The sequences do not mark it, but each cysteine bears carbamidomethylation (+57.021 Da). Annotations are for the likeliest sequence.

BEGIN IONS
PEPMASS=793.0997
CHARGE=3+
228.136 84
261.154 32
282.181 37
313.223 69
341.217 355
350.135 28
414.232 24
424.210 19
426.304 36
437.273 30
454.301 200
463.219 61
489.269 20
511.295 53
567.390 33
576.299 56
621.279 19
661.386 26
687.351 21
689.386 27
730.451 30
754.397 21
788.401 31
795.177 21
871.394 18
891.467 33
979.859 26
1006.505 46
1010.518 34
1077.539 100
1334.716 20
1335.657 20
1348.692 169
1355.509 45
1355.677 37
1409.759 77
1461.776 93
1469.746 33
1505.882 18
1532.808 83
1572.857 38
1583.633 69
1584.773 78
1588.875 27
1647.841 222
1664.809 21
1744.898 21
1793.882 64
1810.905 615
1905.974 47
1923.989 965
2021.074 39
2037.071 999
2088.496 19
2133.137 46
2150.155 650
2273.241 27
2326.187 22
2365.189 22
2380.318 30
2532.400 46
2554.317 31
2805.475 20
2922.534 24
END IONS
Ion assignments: 261.15 -> y(2) +NK, 511.30 -> y(4) +HL, 1006.51 -> y(9), 1077.54 -> y(10) +A, 1348.69 -> y(13) +GTL, 1461.78 -> y(14) +I, 1532.81 -> y(15) +A, 1647.84 -> y(16) +D, 1810.91 -> y(17) +Y, 1923.99 -> y(18) +L, 2037.07 -> y(19) +I, 2150.16 -> y(20) +L, 228.14 -> b(2) +NL, 341.22 -> b(3) +L, 454.30 -> b(4) +I, 567.39 -> b(5) +L, 730.45 -> b(6) +Y, 1793.88 -> y(17)-NH3, 1905.97 -> y(18)-H2O, 1010.52 -> y(19)-NH3 2+, 2133.14 -> y(20)-NH3, 437.27 -> b(4)-NH3, 313.22 -> a(3), 426.30 -> a(4), 350.14 -> int(YDA), 463.22 -> int(LYDA)
Proposed sequence: NLLILYDAIGTLADSVGHHLNK
Match confidence: firm, 99%
Alternative assignments: n/a
Formula: C107H173N29O32
Calculated mass: 2376.2801 Da
Intensity explained: 81%
Backbone bonds with an ion: 12 of 21
Precursor neutral mass: 2376.277 Da

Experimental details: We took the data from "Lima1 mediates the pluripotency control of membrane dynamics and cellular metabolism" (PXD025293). The sample was taken from Mus musculus. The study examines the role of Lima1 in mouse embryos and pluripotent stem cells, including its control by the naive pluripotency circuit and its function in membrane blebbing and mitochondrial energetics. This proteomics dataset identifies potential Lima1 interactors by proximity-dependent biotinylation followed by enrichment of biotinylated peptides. Recorded for this sample: treatment: proximity-dependent biotinylation of Lima1 interactors; extract: anti-biotin antibody enrichment of biotinylated peptides. Proteins were cut into peptides with trypsin. Note that the instrument was timsTOF Pro. Fragment m/z values are singly charged equivalents where a charge could be assigned, and as recorded otherwise.